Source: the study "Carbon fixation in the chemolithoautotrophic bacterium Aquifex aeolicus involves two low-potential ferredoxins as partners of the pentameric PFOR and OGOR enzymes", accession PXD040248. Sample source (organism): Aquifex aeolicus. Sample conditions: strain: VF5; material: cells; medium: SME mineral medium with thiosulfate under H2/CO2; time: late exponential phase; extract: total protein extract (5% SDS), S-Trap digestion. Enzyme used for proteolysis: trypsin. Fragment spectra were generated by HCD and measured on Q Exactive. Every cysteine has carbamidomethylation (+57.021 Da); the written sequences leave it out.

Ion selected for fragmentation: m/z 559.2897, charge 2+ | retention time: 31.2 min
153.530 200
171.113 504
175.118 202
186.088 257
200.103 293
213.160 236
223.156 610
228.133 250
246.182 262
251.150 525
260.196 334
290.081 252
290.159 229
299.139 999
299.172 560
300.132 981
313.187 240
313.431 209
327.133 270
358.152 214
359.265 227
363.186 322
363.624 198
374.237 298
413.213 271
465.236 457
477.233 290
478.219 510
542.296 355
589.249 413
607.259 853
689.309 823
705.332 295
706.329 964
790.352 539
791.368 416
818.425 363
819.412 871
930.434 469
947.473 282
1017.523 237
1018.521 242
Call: VAQLVEN(+0.98)SEK (0.98)
Modified residues: deamidation on N7 | Theoretical neutral mass: 1116.5663 Da | Precursor mass error: -1.3 ppm | Share of listed intensity explained: 38% | Bond coverage: 6 of 9 | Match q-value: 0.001 | Taxon: Aquifex aeolicus | Measured neutral mass: 1116.565 Da | Order taken from the database: V1-A2, S8-K10
Identified fragments: 706.329 is y(6) | 819.412 is y(7) | 607.259 is y(5) | 299.172 is b(3) | 478.219 is y(4) | 171.113 is b(2) | 465.236 is y(8)-H2O^2 | 589.249 is y(5)-H2O | 363.186 is y(3) | 200.103 is internal-AQ | 947.473 is y(8) | 313.187 is internal-AQL | 213.160 is internal-LV